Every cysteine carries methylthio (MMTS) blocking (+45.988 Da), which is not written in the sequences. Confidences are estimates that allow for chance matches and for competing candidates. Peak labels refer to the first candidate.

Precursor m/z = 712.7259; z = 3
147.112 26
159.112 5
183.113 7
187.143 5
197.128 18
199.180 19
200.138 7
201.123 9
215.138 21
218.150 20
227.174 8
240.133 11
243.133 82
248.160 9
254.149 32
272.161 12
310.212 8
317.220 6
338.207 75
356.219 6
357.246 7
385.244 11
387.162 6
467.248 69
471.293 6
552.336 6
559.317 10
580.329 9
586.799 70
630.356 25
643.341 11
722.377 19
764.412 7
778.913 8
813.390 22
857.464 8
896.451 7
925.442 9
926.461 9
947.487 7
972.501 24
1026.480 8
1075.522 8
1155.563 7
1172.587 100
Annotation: y1 (147.112), int LS-H2O (183.113), a2 (197.128), int IL-CO (199.180), int LS (201.123), int LE-CO (215.138), int IL (227.174), int LE (243.133), y2 (248.160), int LSA-H2O (254.149), int LSA (272.161), a3 (310.212), b3 (338.207), int ILE (356.219), int ILSA (385.244), b4 (467.248), a5 (552.336), b5 (580.329), y10++ (586.799), y11++ (643.341), y13++ (722.377), y14++ (778.913), y9 (1075.522), y10-NH3 (1155.563), y10 (1172.587)
Rank 1: [-17.0265]-QILEILSALPNDQKENVTK, probability 99%
PTMs: cyclisation to pyroglutamate on the N-terminus
Precursor mass error: +4.0 ppm
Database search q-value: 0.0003
From protein: Vacuolar-sorting protein BRO1 (BRO1, P48582)
Residues: 468-486
Species: Saccharomyces cerevisiae
Observed mass: 2135.156 Da
Residues the ladder does not order: Q1-L3, S7-A8, N11-V17

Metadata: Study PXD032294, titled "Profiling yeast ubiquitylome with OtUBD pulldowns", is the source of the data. Material from Saccharomyces cerevisiae was analysed. The sample: material: whole cell lysate, affinity pulldown eluate; medium: YPD; time: mid-exponential phase. Digestion enzyme: trypsin. Recorded on Q Exactive.